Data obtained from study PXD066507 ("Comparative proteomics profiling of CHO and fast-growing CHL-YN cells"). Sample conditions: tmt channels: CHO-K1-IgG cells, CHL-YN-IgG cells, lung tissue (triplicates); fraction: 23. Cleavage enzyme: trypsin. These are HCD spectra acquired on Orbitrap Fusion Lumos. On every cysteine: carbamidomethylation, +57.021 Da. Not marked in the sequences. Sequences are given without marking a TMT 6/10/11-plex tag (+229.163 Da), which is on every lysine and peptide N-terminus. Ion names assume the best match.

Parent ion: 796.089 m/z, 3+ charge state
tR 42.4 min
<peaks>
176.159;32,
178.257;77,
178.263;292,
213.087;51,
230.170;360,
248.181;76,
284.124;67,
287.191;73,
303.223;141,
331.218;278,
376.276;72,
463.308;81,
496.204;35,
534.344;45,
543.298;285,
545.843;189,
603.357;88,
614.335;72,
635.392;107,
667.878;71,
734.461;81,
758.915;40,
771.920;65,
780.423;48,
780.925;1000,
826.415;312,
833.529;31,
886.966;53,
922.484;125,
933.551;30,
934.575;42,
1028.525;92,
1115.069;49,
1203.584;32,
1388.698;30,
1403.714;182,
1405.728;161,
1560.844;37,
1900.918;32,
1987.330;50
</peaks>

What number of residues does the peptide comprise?
Number of residues: 18.

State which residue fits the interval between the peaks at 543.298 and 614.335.
A difference of 71.037 is observed; it matches alanine (A), residue mass 71.037.

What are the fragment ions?
PD internal at 213.087, whole tag at 230.170, PDA internal at 284.124, a1+ at 303.223, b1+ at 331.218, y1+ at 376.276, y2+ at 463.308, PDAPD internal at 496.204, y3+ at 534.344, b3+ at 543.298, y8++ at 545.843, y9++ at 603.357, b4+ at 614.335, y4+ at 635.392, y10++ at 667.878, y5+ at 734.461, y12-H2O++ at 771.920, y12++ at 780.925, b6+ at 826.415, y6+ at 833.529, y14++ at 886.966, y15++ at 922.484, y7+ at 934.575, y17++ at 1028.525, y12+ at 1560.844

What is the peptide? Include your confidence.
TPDAPDPEEDRTVVTASK (99%)

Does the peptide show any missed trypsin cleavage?
1 missed, following R11.

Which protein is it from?
Rho guanine nucleotide exchange factor 26 (Arhgef26, A0A8C2QK10), residues 144 to 161; number of other genes with the same peptide: 1.

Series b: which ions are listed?
b1, b3, b4 and b6.

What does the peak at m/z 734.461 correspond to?
The signal at m/z 734.461 is annotated y5+: the last 5 residues (VTASK), charge 1+.